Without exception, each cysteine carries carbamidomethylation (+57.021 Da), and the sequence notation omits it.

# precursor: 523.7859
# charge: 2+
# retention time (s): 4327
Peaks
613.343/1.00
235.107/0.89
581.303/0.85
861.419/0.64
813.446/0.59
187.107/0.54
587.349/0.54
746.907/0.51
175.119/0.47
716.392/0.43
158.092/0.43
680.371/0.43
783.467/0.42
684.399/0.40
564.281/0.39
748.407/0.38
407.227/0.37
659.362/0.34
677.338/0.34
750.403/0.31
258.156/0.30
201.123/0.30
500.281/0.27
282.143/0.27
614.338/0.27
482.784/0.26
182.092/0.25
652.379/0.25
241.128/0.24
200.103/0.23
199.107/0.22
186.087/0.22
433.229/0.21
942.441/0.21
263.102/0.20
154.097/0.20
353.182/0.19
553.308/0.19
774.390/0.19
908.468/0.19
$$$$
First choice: QAVAILEM[+15.9949]R
Confidence: very high, 99%
Next best: none
PTMs: oxidation on M8
Chemical formula: C44H79N13O14S
Calculated mass: 1045.5590 Da
Bonds covered: 4 of 8
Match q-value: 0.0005
Protein match: DNA gyrase subunit A (gyrA, A0A150WQX8)
Protein positions: 421-429
Measured neutral mass: 1045.557 Da
Order not shown by the fragments: Q1-A2, A4-I5, L6-M8
Annotated peaks: y(1)-17 158.09; y(1) 175.12; b(2)-18 182.09; b(2) 200.10; y(2)-64 258.16; b(3)-17 282.14; b(4)-17 353.18; y(4)-64 500.28; y(4) 564.28; y(5)-18 659.36; y(6)-64 684.40; y(6) 748.41; y(7)-64 783.47

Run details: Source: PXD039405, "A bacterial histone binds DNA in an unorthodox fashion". Sample conditions: organism: Bdellovibrio bacteriovorus; material: cells; extract: whole cell extract; method: Q Exactive, HCD, 120 min gradient. The digesting enzyme was trypsin. Precursor fragmentation: HCD.